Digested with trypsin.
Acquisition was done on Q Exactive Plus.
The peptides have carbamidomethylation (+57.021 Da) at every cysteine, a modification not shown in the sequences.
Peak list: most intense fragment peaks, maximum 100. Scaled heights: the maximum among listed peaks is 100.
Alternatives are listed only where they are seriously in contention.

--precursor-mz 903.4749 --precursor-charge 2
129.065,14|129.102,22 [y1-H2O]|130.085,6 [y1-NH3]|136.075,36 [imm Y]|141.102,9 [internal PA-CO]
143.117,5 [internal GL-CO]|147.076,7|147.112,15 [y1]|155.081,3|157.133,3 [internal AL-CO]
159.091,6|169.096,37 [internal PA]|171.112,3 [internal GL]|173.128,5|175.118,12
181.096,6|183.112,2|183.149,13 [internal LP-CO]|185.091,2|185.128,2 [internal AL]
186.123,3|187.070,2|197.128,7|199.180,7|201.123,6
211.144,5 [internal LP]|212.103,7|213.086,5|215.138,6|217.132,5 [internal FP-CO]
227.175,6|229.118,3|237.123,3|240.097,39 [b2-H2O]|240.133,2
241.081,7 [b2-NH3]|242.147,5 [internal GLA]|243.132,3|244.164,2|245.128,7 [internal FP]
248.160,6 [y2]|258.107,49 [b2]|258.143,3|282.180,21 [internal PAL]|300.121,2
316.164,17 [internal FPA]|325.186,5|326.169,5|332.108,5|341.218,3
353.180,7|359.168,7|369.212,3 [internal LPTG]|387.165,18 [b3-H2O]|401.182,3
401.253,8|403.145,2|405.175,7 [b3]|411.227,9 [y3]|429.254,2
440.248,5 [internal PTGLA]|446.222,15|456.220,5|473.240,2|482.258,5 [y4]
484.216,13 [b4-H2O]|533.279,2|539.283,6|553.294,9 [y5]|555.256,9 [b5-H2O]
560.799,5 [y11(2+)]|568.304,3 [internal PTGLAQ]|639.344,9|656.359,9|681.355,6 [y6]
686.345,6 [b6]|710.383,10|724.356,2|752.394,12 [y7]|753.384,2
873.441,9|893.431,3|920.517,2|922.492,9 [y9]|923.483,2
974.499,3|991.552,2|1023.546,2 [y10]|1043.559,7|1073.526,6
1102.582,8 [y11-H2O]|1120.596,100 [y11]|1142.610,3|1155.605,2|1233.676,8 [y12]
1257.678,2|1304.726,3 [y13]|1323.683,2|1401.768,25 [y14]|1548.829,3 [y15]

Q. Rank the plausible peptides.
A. EQFPALPTGLAQAAYTK
Estimated probability: 99%

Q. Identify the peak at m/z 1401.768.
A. Ion y14 is the peak at m/z 1401.768: the last 14 residues (PALPTGLAQAAYTK), charge 1+.

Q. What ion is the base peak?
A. The peak at m/z 1120.596 comes from y11, that is, the last 11 residues (PTGLAQAAYTK), charge 1+.

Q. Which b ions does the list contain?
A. b2, b3 and b6.

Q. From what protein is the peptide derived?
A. Pds-like3, phytoene desaturase-like protein (PHATRDRAFT_15806, B7GA36), residues 112 to 128.